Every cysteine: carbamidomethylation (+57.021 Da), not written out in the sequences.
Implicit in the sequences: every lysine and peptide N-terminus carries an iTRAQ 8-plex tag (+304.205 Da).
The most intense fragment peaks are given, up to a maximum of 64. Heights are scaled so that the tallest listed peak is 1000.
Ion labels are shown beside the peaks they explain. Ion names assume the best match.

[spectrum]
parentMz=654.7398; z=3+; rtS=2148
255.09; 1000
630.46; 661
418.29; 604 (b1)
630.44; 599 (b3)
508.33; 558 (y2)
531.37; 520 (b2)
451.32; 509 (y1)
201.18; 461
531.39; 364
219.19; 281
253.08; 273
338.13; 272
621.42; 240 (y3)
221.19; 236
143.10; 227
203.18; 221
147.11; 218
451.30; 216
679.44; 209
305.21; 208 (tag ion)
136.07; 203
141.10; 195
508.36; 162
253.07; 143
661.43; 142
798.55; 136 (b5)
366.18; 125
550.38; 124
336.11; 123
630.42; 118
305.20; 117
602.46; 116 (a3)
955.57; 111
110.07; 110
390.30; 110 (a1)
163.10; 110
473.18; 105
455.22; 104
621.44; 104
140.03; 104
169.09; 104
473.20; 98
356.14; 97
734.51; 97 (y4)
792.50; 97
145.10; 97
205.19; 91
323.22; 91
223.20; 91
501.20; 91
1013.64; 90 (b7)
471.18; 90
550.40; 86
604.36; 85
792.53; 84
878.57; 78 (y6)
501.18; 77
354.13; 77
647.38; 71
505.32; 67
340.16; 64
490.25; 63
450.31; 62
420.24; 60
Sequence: LLVPASQAGSLIGK
Match confidence: 0.50
Next best: ILVPASQAGSLIGK 0.50

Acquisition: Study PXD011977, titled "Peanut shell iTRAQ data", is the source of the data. The biological source of the sample is Arachis hypogaea. Recorded for this sample: run type: fraction series; material: shell; extract: high-pH reversed-phase peptide fraction; itraq channels: mixed treatment conditions. The digest was prepared with trypsin. Which instrument? TripleTOF 5600.